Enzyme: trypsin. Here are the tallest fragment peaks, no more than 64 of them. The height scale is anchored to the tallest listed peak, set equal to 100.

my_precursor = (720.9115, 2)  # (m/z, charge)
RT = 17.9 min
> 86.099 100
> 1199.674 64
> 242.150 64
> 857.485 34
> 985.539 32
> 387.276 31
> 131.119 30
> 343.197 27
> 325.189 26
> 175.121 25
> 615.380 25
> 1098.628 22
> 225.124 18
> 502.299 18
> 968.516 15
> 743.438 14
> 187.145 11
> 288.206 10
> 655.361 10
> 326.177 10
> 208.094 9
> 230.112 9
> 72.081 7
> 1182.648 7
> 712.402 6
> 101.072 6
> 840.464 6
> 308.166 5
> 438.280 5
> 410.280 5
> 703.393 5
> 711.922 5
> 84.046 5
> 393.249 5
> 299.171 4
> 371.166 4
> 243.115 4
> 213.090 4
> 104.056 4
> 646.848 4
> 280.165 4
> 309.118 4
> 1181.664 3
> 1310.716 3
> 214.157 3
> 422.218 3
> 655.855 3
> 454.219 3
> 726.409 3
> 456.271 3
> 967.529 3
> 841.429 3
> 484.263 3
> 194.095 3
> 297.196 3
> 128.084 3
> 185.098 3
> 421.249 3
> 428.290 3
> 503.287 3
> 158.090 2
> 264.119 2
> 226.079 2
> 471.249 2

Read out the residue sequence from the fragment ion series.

Precursor (2+) at m/z 720.9115: neutral mass 1439.808 Da.

Reading the y ions from the C-terminus, with water plus a proton (19.018) as the start:
y1 175.121: +156.103 = R
y2 288.206: +113.085 = L/I
y3 387.276: +99.070 = V
y4 502.299: +115.023 = D
y5 615.380: +113.081 = L/I
y6 743.438: +128.058 = Q
y7 857.485: +114.047 = N
y8 985.539: +128.054 = Q
y9 1098.628: +113.089 = L/I
y10 1199.674: +101.046 = T
MH+ exceeds the last y ion by 241.14, corresponding to possibly L/I + Q (order not shown)

Stepping through the b ions from the N-terminus, beginning from a proton (1.007):
b2 242.150: +241.143 = possibly L/I + Q (order not shown)
b3 343.197: +101.047 = T
b4 456.271: +113.074 = L/I

Putting the steps together: <gap 241.143>TLQNQLDVLR. This is not a full sequence. I and L are not distinguished.

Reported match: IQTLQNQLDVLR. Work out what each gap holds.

- IQ: calculated 241.143, observed 241.143
Total: 1439.810 Da calculated, 1439.808 Da from the precursor.

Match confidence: firm
Peak assignments:
* 175.121 = y1
* 288.206 = y2
* 387.276 = y3
* 502.299 = y4
* 615.380 = y5
* 743.438 = y6
* 857.485 = y7
* 985.539 = y8
* 1098.628 = y9
* 1199.674 = y10
* 242.150 = b2
* 343.197 = b3
* 456.271 = b4
* 158.090 = y1-NH3
* 726.409 = y6-NH3
* 840.464 = y7-NH3
* 967.529 = y8-H2O
* 968.516 = y8-NH3
* 484.263 = y8-H2O 2+
* 1181.664 = y10-H2O
* 1182.648 = y10-NH3
* 1310.716 = y11-NH3
* 655.361 = y11-H2O 2+
* 655.855 = y11-NH3 2+
* 225.124 = b2-NH3
* 325.189 = b3-H2O
* 326.177 = b3-NH3
* 438.280 = b4-H2O
* 214.157 = a2
* 428.290 = a4
* 711.922 = parent-H2O 2+
* 712.402 = parent-NH3 2+
* 230.112 = int QT
* 371.166 = int QNQ
* 471.249 = int QTLQ
* 72.081 = immonium V
* 84.046 = immonium Q-NH3
* 86.099 = immonium L/I
* 101.072 = immonium Q